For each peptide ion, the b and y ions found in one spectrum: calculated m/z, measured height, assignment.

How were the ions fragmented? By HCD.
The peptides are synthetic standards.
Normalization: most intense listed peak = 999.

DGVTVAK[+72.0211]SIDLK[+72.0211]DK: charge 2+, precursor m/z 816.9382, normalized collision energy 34
147.113 : 152 <y1>
173.056 : 88 <b2>
262.140 : 126 <y2>
272.124 : 262 <b3>
373.172 : 285 <b4>
462.256 : 357 <y3>
472.240 : 79 <b5>
543.277 : 64 <b6>
545.803 : 45 <y8^2>
575.340 : 300 <y4>
581.322 : 20 <y9^2>
686.372 : 23 <b12^2>
690.367 : 295 <y5>
743.393 : 27 <b7>
803.451 : 212 <y6>
890.483 : 757 <y7>
1090.599 : 481 <y8>
1161.636 : 999 <y9>
1260.705 : 245 <y10>
1361.752 : 190 <y11>

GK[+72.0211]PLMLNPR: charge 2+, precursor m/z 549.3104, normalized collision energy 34
175.119 : 90 <y1>
258.145 : 157 <b2>
272.172 : 41 <y2>
355.198 : 6 <b3>
386.215 : 36 <y3>
420.742 : 131 <y7^2>
468.282 : 3 <b4>
499.299 : 90 <y4>
599.322 : 21 <b5>
630.339 : 248 <y5>
712.406 : 18 <b6>
743.423 : 130 <y6>
840.476 : 999 <y7>

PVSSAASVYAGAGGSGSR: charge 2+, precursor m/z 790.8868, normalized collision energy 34
175.119 : 439 <y1>
197.128 : 433 <b2>
284.160 : 325 <b3>
371.193 : 124 <b4>
406.204 : 83 <y4>
442.230 : 116 <b5>
513.267 : 121 <b6>
520.247 : 111 <y6>
591.284 : 80 <y7>
600.299 : 63 <b7>
648.306 : 325 <y8>
649.310 : 70 <y15^2>
719.343 : 444 <y9>
882.406 : 999 <y10>
981.475 : 509 <y11>
1068.507 : 812 <y12>
1139.544 : 740 <y13>
1210.581 : 280 <y14>
1297.613 : 274 <y15>
1384.645 : 933 <y16>
1483.714 : 82 <y17>

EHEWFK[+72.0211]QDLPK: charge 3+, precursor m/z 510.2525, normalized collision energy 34
147.113 : 415 <y1>
244.166 : 999 <y2>
267.109 : 383 <b2>
357.250 : 141 <y3>
396.151 : 574 <b3>
472.277 : 183 <y4>
582.231 : 202 <b4>
600.335 : 306 <y5>
729.299 : 150 <b5>
800.451 : 169 <y6>
929.415 : 84 <b6>

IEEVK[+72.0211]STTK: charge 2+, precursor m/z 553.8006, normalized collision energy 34
147.113 : 280 <y1>
243.134 : 451 <b2>
248.160 : 151 <y2>
318.682 : 18 <y5^2>
349.208 : 117 <y3>
368.216 : 39 <y6^2>
372.177 : 106 <b3>
436.240 : 350 <y4>
636.356 : 470 <y5>
735.425 : 367 <y6>
864.467 : 999 <y7>
993.510 : 705 <y8>

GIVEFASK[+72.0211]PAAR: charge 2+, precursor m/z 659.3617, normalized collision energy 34
171.113 : 392 <b2>
175.119 : 227 <y1>
246.156 : 19 <y2>
270.181 : 270 <b3>
317.193 : 17 <y3>
351.201 : 21 <y6^2>
386.719 : 32 <y7^2>
399.224 : 469 <b4>
414.246 : 760 <y4>
460.253 : 29 <y8^2>
501.269 : 23 <b9^2>
614.362 : 218 <y5>
701.394 : 791 <y6>
772.431 : 963 <y7>
919.500 : 999 <y8>
1048.542 : 768 <y9>
1147.611 : 162 <y10>

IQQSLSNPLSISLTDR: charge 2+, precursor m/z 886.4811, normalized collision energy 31
175.119 : 999 <y1>
242.150 : 744 <b2>
290.146 : 70 <y2>
370.208 : 326 <b3>
457.241 : 282 <b4>
501.285 : 27 <y9^2>
504.278 : 197 <y4>
591.310 : 443 <y5>
601.822 : 34 <y11^2>
658.364 : 165 <y12^2>
704.394 : 278 <y6>
765.910 : 19 <y14^2>
771.400 : 43 <b7>
791.426 : 335 <y7>
829.939 : 62 <y15^2>
868.452 : 141 <b8>
904.510 : 29 <y8>
981.536 : 5 <b9>
1001.563 : 949 <y9>
1068.568 : 7 <b10>
1115.605 : 224 <y10>
1202.638 : 721 <y11>
1315.722 : 170 <y12>
1402.754 : 339 <y13>
1530.812 : 284 <y14>

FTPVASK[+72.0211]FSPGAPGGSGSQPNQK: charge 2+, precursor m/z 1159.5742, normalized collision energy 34
147.113 : 52 <y1>
486.267 : 496 <y4>
516.282 : 109 <b5>
758.363 : 89 <y16^2>
758.379 : 89 <y7>
1056.507 : 999 <y11>
1127.544 : 132 <y12>
1184.565 : 88 <y13>
1281.618 : 655 <y14>
1368.650 : 284 <y15>
1515.719 : 91 <y16>

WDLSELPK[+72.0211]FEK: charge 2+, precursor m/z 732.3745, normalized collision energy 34
147.113 : 171 <y1>
276.155 : 40 <y2>
302.114 : 508 <b2>
415.198 : 80 <b3>
417.242 : 43 <y6^2>
423.224 : 194 <y3>
623.340 : 68 <y4>
720.393 : 999 <y5>
833.477 : 236 <y6>
962.519 : 116 <y7>
1049.551 : 359 <y8>
1162.635 : 164 <y9>
1277.662 : 112 <y10>